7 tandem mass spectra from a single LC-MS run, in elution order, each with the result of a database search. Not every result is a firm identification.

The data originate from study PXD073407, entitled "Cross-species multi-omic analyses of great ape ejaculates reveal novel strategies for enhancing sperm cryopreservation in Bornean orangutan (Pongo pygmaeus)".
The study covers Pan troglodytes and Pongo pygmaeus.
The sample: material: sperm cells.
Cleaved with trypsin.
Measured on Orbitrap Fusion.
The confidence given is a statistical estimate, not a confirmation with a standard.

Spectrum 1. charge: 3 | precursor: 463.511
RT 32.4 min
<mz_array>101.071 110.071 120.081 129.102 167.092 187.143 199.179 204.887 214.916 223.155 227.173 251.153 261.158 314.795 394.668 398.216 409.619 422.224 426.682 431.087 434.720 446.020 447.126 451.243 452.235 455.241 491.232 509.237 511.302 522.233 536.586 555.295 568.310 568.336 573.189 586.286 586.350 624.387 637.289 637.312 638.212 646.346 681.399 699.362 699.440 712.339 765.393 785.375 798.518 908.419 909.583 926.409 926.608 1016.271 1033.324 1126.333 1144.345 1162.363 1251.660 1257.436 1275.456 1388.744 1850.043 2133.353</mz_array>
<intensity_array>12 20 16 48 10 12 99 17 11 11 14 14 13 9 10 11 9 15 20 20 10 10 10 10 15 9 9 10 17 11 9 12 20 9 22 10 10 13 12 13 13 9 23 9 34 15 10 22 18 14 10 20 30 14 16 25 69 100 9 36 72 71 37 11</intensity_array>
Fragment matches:
| m/z | ion |
|---|---|
| 522.23 | y(4) |
| 1033.32 | y(8) |
| 1162.36 | y(9) |
| 1275.46 | y(10) |
| 227.17 | b(2) |
| 129.10 | y(1)-H2O |
| 1144.35 | y(9)-H2O |
| 1257.44 | y(10)-H2O |
| 199.18 | a(2) |
| 101.07 | imm(Q) |
Interpretation: LIEDDENSQC[Carbamidomethyl]K with a calcium ion in place of two protons (+37.947 Da) (unlocalised)
Estimated probability: 35%
Next best: other (confidence 65%)

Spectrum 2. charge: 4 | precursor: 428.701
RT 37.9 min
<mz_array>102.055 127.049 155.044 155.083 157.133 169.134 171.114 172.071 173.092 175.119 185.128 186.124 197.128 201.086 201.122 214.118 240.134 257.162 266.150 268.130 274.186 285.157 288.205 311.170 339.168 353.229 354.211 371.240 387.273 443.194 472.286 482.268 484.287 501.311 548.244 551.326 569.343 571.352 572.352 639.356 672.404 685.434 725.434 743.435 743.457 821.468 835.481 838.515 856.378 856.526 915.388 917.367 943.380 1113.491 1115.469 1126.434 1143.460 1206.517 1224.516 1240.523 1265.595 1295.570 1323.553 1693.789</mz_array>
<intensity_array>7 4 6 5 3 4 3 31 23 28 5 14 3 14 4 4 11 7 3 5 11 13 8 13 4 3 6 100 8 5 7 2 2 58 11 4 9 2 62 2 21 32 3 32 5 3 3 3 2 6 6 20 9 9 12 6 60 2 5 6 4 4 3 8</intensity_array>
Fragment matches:
| m/z | ion |
|---|---|
| 175.12 | y(1) |
| 274.19 | y(2) |
| 371.24 | y(3) |
| 186.12 | y(3)++ |
| 472.29 | y(4) |
| 569.34 | y(5) |
| 201.09 | b(2) |
| 917.37 | b(8) |
| 1143.46 | b(10) |
| 1240.52 | b(11) |
| 257.16 | y(2)-NH3 |
| 353.23 | y(3)-H2O |
| 354.21 | y(3)-NH3 |
| 551.33 | y(5)-H2O |
| 1126.43 | b(10)-NH3 |
| 1323.55 | b(12)-H2O |
| 173.09 | a(2) |
| 1115.47 | a(10) |
| 169.13 | internal-PV-CO |
| 197.13 | internal-PV |
| 102.06 | imm(E) |
Interpretation: AEVEPQPQPEPTPVR, carrying a calcium ion in place of two protons (+37.947 Da) at an undetermined site
Estimated probability: 90%
Next best: -

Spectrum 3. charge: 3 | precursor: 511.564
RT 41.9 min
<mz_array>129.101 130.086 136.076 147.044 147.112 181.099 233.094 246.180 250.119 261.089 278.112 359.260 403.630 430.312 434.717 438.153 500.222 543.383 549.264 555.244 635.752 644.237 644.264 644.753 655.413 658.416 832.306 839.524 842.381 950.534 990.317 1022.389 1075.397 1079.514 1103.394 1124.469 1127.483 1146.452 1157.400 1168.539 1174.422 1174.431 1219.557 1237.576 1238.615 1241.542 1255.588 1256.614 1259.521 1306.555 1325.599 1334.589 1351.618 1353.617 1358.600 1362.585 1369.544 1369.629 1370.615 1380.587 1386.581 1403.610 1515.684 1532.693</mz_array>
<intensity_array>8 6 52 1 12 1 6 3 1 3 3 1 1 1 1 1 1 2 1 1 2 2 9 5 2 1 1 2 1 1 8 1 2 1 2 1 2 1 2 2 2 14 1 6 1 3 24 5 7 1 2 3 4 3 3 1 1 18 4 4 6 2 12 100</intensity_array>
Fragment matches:
| m/z | ion |
|---|---|
| 147.11 | y(1) |
| 246.18 | y(2) |
| 359.26 | y(3) |
| 543.38 | y(5) |
| 549.26 | y(10)++ |
| 1168.54 | y(11) |
| 1255.59 | y(12) |
| 1369.63 | y(13) |
| 278.11 | b(2) |
| 990.32 | b(9) |
| 1103.39 | b(10) |
| 1174.43 | b(11) |
| 1386.58 | b(13) |
| 129.10 | y(1)-H2O |
| 130.09 | y(1)-NH3 |
| 1079.51 | y(10)-H2O |
| 1237.58 | y(12)-H2O |
| 1351.62 | y(13)-H2O |
| 261.09 | b(2)-NH3 |
| 1157.40 | b(11)-NH3 |
| 1369.54 | b(13)-NH3 |
| 250.12 | a(2) |
| 1075.40 | a(10) |
| 1532.69 | prec |
| 136.08 | imm(Y) |
Interpretation: YNSATEGNDIALVK and a calcium ion in place of two protons (+37.947 Da), position not fixed by the fragments
Estimated probability: 90%
Next best: -

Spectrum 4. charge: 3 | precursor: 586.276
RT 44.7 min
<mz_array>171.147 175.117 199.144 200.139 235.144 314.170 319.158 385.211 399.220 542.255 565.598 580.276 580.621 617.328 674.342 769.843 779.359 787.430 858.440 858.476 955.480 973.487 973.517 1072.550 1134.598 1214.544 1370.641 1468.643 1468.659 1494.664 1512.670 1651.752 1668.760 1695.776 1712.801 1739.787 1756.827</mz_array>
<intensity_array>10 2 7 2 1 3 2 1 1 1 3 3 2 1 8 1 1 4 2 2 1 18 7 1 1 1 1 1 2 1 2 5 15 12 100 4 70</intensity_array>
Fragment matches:
| m/z | ion |
|---|---|
| 175.12 | y(1) |
| 617.33 | y(5) |
| 1134.60 | y(9) |
| 1468.66 | b(12) |
| 1512.67 | y(12)-NH3 |
| 200.14 | a(2) |
| 580.28 | prec-H2O+++ |
| 1756.83 | prec |
Interpretation: NLDIERPTYTNLNR, carrying a calcium ion in place of two protons (+37.947 Da) at an undetermined site
Estimated probability: 40%
Next best: other (confidence 60%)

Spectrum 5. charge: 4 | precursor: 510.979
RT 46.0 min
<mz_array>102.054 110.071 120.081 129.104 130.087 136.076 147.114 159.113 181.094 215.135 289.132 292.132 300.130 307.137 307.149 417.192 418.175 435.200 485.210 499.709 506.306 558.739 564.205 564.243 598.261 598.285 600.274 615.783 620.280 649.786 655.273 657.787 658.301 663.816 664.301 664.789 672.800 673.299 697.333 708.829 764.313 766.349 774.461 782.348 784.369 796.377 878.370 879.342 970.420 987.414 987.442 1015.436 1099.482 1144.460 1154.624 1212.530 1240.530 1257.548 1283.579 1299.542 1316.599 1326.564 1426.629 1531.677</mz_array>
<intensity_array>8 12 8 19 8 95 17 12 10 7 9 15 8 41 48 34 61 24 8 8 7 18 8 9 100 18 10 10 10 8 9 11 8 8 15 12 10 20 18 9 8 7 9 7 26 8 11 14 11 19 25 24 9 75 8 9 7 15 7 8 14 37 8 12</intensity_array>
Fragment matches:
| m/z | ion |
|---|---|
| 147.11 | y(1) |
| 307.15 | y(2) |
| 435.20 | y(3) |
| 598.26 | y(4) |
| 697.33 | y(5) |
| 784.37 | y(6) |
| 300.13 | b(3) |
| 764.31 | b(7) |
| 878.37 | b(8) |
| 1015.44 | b(9) |
| 1144.46 | b(10) |
| 1257.55 | b(11) |
| 672.80 | b(12)++ |
| 129.10 | y(1)-H2O |
| 130.09 | y(1)-NH3 |
| 289.13 | y(2)-H2O |
| 417.19 | y(3)-H2O |
| 418.18 | y(3)-NH3 |
| 766.35 | y(6)-H2O |
| 499.71 | b(9)-NH3++ |
| 1240.53 | b(11)-NH3 |
| 620.28 | b(11)-H2O++ |
| 1326.56 | b(12)-H2O |
| 1426.63 | b(13)-NH3 |
| 102.05 | imm(E) |
| 110.07 | imm(H) |
| 136.08 | imm(Y) |
Interpretation: NGQLVVDNHEISVYQC[Carbamidomethyl]K with a calcium ion in place of two protons (+37.947 Da) (unlocalised)
Estimated probability: 90%
Next best: -

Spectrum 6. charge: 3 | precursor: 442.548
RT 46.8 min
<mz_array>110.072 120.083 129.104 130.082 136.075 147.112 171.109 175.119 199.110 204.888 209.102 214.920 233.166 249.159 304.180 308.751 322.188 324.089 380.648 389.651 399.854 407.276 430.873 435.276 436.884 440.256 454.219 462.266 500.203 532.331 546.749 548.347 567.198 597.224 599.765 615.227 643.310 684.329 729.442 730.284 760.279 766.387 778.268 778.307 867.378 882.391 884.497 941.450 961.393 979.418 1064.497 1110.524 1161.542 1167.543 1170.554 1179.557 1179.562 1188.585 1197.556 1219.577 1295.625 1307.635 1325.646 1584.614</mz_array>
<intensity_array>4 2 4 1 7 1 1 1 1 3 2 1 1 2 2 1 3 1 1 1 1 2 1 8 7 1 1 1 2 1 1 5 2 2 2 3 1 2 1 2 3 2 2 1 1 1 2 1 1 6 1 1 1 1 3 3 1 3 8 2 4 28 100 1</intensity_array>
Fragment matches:
| m/z | ion |
|---|---|
| 147.11 | y(1) |
| 500.20 | y(4) |
| 615.23 | y(5) |
| 778.31 | y(6) |
| 389.65 | y(6)++ |
| 1188.59 | y(10) |
| 209.10 | b(2) |
| 322.19 | b(3) |
| 435.28 | b(4) |
| 548.35 | b(5) |
| 979.42 | b(8) |
| 546.75 | b(9)++ |
| 1179.56 | b(10) |
| 597.22 | y(5)-H2O |
| 760.28 | y(6)-H2O |
| 380.65 | y(6)-H2O++ |
| 1170.55 | y(10)-H2O |
| 304.18 | b(3)-H2O |
| 961.39 | b(8)-H2O |
| 1161.54 | b(10)-H2O |
| 407.28 | a(4) |
| 436.88 | prec-NH3+++ |
| 1325.65 | prec |
| 110.07 | imm(H) |
| 136.08 | imm(Y) |
Interpretation: HALIIYDDLSK, carrying a calcium ion in place of two protons (+37.947 Da) at an undetermined site
Estimated probability: 90%
Next best: -

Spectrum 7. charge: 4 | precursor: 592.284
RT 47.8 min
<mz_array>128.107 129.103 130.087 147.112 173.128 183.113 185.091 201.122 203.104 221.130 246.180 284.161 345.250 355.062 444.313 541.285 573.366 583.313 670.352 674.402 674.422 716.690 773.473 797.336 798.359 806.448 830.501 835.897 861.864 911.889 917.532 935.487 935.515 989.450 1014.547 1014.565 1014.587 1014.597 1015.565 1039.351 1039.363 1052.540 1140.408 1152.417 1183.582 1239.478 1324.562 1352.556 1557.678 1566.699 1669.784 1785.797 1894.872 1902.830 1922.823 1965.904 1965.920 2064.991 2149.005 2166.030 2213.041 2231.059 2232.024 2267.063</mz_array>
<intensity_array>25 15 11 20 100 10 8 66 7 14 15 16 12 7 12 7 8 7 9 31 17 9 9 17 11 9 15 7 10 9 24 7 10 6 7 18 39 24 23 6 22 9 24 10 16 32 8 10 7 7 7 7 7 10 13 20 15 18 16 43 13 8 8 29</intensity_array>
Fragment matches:
| m/z | ion |
|---|---|
| 147.11 | y(1) |
| 246.18 | y(2) |
| 345.25 | y(3) |
| 173.13 | y(3)++ |
| 444.31 | y(4) |
| 573.37 | y(5) |
| 674.40 | y(6) |
| 773.47 | y(7) |
| 830.50 | y(8) |
| 917.53 | y(9) |
| 1014.59 | y(10) |
| 835.90 | y(16)++ |
| 1894.87 | y(18) |
| 1965.90 | y(19) |
| 2064.99 | y(20) |
| 2166.03 | y(21) |
| 2267.06 | y(22) |
| 201.12 | b(2) |
| 1239.48 | b(12) |
| 1352.56 | b(13) |
| 797.34 | b(16)++ |
| 1922.82 | b(19) |
| 129.10 | y(1)-H2O |
| 130.09 | y(1)-NH3 |
| 2149.01 | y(21)-NH3 |
| 183.11 | b(2)-H2O |
| 284.16 | b(3)-H2O |
| 1324.56 | a(13) |
| 185.09 | internal-PS |
| 203.10 | internal-TT |
Interpretation: VTTVASHTSDSDIPSGVTEVVVK and a calcium ion in place of two protons (+37.947 Da), position not fixed by the fragments
Estimated probability: 90%
Next best: -